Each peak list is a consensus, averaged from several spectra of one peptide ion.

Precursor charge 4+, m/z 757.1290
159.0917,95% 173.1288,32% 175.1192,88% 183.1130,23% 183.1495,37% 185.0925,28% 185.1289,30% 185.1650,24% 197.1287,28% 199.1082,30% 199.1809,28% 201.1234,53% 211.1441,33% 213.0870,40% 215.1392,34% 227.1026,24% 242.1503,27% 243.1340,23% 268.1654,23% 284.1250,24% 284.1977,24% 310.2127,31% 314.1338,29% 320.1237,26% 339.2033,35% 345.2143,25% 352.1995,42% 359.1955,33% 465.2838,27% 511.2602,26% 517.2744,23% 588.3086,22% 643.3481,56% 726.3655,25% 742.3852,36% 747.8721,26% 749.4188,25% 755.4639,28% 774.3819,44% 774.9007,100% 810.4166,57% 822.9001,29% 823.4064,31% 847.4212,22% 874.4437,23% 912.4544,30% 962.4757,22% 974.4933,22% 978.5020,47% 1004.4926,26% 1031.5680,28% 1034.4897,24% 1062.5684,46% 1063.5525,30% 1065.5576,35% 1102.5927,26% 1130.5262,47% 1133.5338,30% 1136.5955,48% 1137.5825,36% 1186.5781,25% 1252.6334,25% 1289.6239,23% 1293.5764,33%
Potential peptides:
- TLHIYNWSDYIAPDTVANFEKETGIK, probability 90%
Modified residues: none
Elemental formula: C139H205N33O43
Bonds covered: 11 of 25
Protein match: Putrescine-binding periplasmic protein PotF (potF, P31133)
Protein's organism: Escherichia coli
Residues the ladder does not order: T1-L2, Y5-N6, W7-D9, D14-V16, N18-K26
Peak annotations: [(1065.5576, "y_9"), (1136.5955, "y_10"), (726.3655, "y_13++"), (774.9007, "y_14++"), (810.4166, "y_15++"), (215.1392, "b_2"), (352.1995, "b_3"), (465.2838, "b_4"), (742.3852, "b_6"), (1130.5262, "b_9"), (1293.5764, "b_10"), (201.1234, "y_4-NH3++"), (197.1287, "b_2-H2O"), (284.1250, "APD internal"), (314.1338, "PDT internal"), (359.1955, "KET internal"), (159.0917, "Imm-W"), (1137.5825, "y_10 M+1")]

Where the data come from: The sample was taken from Escherichia coli. Fragmentation was carried out by HCD.